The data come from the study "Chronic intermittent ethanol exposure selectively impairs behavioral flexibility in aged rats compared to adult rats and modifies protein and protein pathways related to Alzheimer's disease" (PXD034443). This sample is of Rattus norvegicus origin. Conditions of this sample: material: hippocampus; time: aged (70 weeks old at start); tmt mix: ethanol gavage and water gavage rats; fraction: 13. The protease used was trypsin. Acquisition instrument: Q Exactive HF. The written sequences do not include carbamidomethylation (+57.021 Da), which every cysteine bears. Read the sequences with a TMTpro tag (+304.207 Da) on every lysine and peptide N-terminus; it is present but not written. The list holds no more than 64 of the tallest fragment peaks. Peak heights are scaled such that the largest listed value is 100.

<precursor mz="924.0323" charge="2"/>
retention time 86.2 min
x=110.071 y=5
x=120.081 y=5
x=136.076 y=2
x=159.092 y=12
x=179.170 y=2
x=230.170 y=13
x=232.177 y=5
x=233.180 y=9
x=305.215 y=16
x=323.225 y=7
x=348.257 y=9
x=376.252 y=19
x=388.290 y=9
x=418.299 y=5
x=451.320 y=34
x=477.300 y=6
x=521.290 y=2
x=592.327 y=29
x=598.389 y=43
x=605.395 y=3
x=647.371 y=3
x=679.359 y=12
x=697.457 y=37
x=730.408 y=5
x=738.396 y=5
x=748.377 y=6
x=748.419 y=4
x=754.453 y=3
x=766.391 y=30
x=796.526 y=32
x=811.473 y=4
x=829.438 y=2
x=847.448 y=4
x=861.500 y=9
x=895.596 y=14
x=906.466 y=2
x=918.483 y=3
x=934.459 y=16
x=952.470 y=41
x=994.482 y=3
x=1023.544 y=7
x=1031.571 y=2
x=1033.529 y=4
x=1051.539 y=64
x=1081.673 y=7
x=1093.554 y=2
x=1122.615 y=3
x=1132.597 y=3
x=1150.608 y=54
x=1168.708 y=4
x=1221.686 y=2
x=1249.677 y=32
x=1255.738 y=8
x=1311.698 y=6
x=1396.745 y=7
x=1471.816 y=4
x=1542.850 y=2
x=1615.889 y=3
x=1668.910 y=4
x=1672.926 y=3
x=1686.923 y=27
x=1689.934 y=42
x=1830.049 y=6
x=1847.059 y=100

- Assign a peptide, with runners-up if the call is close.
  ATN(deam)SSWVVVFK
Confidence: high, 99%

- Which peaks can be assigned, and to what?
  y1+ 451.320, y2+ 598.389, y3+ 697.457, y4+ 796.526, y5+ 895.596, y6+ 1081.673, y7+ 1168.708, y8+ 1255.738, y10+ 1471.816, b1+ 376.252, b2+ 477.300, b3+ 592.327, b4+ 679.359, b5+ 766.391, b6+ 952.470, b7+ 1051.539, b8+ 1150.608, b9+ 1249.677, b10+ 1396.745, b5-H2O+ 748.377, b6-H2O+ 934.459, b7-H2O+ 1033.529, b8-H2O+ 1132.597, a1+ 348.257, a5+ 738.396, a7+ 1023.544, a8+ 1122.615, a9+ 1221.686, prec+ 1847.059, immonium F 120.081, immonium W 159.092, tag ion 305.215

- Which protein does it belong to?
  Clathrin coat assembly protein AP180 (Snap91, Q05140), residues 67 to 77.